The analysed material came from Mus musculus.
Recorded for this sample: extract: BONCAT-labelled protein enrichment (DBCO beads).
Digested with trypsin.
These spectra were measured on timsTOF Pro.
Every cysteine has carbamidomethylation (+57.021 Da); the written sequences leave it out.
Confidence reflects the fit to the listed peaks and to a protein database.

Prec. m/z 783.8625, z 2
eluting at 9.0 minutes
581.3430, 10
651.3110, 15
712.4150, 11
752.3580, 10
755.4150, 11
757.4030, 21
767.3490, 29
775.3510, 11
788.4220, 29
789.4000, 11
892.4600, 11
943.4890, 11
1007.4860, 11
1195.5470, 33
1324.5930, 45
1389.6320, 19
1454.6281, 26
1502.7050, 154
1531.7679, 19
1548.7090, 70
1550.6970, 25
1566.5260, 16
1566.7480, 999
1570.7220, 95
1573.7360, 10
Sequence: IEEGMDQINKDM[+15.9949]K
Reliability: strong
Modifications: oxidation on M12; Elemental formula: C63H107N17O25S2; Calculated mass: 1565.7065 Da; Error: +2.5 ppm; Matched intensity: 9%; Cleavages seen: 5 of 12; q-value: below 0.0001; Taxon: Mus musculus
Identified fragments:
- 651.3110: y5
- 775.3510: prec-NH3(2+)
- 892.4600: y7
- 943.4890: y8-CH4SO
- 1007.4860: y8
- 1195.5470: y10
- 1324.5930: y11
- 1389.6320: y12-CH4SO